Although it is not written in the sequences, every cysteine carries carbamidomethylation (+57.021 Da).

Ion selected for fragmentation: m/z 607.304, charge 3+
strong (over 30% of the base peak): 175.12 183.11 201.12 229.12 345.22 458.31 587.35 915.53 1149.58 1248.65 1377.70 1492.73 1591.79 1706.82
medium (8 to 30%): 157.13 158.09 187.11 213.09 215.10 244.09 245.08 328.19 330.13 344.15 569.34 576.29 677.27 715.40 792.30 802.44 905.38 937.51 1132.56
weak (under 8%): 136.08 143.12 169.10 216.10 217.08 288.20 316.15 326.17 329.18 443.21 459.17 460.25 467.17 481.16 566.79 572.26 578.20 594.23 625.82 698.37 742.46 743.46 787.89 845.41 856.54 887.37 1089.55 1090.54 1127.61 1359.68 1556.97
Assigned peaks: 175.12 y1 +R | 288.20 y2 +I | 345.22 y3 +G | 458.31 y4 +L | 587.35 y5 +E | 715.40 y6 +Q | 802.44 y7 +S | 915.53 y8 +L | 1149.58 y10 +PD[Cation:Na] | 1248.65 y11 +V | 1377.70 y12 +E | 1492.73 y13 +D | 1591.79 y14 +V | 1706.82 y15 +D | 229.12 b2 +ID | 443.21 b4 +VD | 572.26 b5 +E | 905.38 b8 +VPD[Cation:Na] | 158.09 y1-17 | 569.34 y5-18 | 1132.56 y10-17 | 566.79 y10-17^2 | 1359.68 y12-18 | 787.89 y14-17^2 | 887.37 b8-18 | 201.12 a2 | 187.11 int. DV-28 | 215.10 int. DV | 216.10 int. SQ | 217.08 int. DE-28 | 245.08 int. DE | 326.17 int. EVP | 329.18 int. LSQ | 330.13 int. DVD | 344.15 int. VDE | 459.17 int. DVDE
Putative peptide: IDVDEVPDLSQELGIR with a sodium ion in place of a proton (+21.982 Da); the site is not settled (90%)
Taxon: Verticillium dahliae

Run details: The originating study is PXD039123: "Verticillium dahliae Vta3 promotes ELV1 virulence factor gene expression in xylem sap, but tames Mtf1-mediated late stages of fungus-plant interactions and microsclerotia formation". Sample source (organism): Verticillium dahliae JR2. Sample conditions: strain: JR2; material: mycelium; medium: potato dextrose medium; time: 5 days growth; extract: GFP-Trap pull-down eluate. The proteins were cleaved with trypsin. For these measurements the instrument was Q Exactive HF. Where isotope peaks gave a fragment's charge, it was converted to its singly charged m/z.